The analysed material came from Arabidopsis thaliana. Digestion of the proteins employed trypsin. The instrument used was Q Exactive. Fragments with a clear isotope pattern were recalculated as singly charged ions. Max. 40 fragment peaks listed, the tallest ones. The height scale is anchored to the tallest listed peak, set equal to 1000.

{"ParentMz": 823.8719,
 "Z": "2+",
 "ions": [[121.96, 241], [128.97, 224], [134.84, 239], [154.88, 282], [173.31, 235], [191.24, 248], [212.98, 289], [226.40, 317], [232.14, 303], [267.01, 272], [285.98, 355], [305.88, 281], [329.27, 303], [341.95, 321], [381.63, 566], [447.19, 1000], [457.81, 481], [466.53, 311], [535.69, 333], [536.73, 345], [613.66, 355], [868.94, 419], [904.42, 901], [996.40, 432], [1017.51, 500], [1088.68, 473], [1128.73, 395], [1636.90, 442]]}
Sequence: ENEEQLSSNGGGGGVGR (confidence 0.60); something else (confidence 0.40)
Fragment ions: 904.42 y11, 1017.51 y12, 232.14 y2